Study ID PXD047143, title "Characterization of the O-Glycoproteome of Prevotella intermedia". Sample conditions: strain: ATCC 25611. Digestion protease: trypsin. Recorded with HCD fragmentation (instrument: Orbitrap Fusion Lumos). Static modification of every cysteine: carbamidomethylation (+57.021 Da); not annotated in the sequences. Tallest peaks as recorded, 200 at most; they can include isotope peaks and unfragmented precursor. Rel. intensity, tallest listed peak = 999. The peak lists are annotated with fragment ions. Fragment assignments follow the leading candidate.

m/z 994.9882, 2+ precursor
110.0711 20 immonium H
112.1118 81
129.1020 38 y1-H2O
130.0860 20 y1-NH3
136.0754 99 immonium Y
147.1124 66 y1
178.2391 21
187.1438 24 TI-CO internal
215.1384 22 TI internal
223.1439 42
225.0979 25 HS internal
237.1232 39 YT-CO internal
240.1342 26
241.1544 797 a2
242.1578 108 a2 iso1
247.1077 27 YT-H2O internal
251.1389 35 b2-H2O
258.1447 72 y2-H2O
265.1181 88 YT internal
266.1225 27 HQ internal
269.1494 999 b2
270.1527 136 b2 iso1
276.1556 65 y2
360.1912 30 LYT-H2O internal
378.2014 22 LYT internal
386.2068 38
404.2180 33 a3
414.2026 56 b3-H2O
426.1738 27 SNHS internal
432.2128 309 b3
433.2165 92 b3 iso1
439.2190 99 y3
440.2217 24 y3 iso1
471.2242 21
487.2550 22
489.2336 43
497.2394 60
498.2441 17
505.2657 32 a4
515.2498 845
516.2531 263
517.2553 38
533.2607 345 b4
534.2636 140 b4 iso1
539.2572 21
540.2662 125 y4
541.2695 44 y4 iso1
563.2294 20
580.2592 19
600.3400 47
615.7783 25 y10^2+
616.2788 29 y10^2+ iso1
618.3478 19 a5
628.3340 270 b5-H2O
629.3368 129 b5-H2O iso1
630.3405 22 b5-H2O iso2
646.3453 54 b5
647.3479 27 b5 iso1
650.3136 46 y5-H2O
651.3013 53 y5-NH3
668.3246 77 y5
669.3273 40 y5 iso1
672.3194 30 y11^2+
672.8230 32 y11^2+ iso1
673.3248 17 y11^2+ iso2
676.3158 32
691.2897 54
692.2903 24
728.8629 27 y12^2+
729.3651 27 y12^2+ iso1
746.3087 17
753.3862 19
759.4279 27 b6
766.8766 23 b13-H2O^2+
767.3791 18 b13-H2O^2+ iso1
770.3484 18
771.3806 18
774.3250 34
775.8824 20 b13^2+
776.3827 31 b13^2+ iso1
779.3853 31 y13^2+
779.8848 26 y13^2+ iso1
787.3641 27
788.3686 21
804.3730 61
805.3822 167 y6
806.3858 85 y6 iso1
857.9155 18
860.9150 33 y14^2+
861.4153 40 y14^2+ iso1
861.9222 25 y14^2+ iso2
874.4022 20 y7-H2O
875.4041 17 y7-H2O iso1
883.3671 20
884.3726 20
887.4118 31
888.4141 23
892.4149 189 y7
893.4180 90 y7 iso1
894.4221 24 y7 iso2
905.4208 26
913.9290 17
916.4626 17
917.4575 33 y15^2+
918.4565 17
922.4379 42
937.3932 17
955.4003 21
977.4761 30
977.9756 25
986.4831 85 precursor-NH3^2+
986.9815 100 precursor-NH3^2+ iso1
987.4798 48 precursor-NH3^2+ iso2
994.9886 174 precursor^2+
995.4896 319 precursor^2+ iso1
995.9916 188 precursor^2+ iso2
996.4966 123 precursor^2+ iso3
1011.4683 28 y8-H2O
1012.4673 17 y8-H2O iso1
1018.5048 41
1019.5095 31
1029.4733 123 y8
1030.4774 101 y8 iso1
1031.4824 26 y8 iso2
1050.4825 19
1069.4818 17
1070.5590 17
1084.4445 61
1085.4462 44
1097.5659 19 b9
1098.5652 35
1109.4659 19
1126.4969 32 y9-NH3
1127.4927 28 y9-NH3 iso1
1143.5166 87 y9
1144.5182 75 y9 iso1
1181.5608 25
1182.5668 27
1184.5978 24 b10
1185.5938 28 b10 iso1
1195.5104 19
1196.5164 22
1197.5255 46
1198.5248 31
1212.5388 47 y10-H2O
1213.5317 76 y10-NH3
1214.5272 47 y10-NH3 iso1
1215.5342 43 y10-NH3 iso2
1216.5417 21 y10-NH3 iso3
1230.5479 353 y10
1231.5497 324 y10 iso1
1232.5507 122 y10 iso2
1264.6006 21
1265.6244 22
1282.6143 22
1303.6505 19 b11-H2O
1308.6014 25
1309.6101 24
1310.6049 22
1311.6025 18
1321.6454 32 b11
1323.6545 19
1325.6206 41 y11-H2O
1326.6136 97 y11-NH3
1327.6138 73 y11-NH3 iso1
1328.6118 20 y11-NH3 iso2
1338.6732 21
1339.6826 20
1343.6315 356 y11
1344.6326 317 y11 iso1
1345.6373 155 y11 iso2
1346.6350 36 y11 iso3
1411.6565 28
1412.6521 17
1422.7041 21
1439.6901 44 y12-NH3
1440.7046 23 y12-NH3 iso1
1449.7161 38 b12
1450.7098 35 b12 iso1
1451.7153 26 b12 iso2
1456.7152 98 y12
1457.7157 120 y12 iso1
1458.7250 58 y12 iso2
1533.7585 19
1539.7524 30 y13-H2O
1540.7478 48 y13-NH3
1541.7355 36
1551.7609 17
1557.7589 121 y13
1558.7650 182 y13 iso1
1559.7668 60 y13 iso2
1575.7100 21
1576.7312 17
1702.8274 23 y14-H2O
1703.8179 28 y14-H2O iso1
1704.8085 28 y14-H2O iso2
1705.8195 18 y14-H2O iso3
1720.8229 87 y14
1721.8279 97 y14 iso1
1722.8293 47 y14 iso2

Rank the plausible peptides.
[+26.0157]-ELYTIISNHSHQTYEK (fairly high)